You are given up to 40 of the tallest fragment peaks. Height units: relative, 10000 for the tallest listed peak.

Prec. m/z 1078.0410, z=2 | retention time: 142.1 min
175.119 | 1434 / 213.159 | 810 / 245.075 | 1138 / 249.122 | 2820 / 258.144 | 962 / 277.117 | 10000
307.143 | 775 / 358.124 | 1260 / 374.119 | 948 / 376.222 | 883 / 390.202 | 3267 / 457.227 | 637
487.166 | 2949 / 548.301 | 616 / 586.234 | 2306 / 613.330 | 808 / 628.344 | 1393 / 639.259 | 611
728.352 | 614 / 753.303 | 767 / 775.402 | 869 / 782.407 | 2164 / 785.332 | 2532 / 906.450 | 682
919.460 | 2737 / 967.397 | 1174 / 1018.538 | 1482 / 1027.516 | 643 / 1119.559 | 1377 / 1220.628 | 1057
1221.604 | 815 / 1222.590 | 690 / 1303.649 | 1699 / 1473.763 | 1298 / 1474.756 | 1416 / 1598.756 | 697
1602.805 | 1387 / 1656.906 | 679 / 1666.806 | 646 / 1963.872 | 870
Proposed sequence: FEIVEGLM(+15.99)TTVHSFTATQK, probability 99%
PTMs: oxidation on M8
Formula: C96H151N23O31S
Calculated monoisotopic mass: 2154.0667 Da
Precursor error: +0.3 ppm
Intensity explained: 55%
Bond coverage: 10 of 18
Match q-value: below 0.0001
Order not shown by the fragments: F1-E2, E5-M8, S13-F14, T15-A16, T17-K19
Peak annotations: {"b2": 277.117, "b3": 390.202, "a2": 249.122, "y8": 919.460, "y7": 782.407, "y9": 1018.538, "y14-CH4SO M+1": 1474.756, "y15-CH4SO": 1602.805, "y10": 1119.559, "y14-CH4SO": 1473.763, "y11": 1220.628, "y2-NH3": 258.144, "y3": 376.222, "internal IV": 213.159, "y15": 1666.806, "y5": 548.301}

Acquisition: Organism: Schistosoma mansoni. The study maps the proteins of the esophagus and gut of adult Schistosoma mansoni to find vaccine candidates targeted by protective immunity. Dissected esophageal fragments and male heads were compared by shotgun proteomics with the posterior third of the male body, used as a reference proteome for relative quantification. Conditions of this sample: material: male posterior third (back end); time: adult, 45 days after mouse infection; sex: male. Proteins were cut into peptides with trypsin.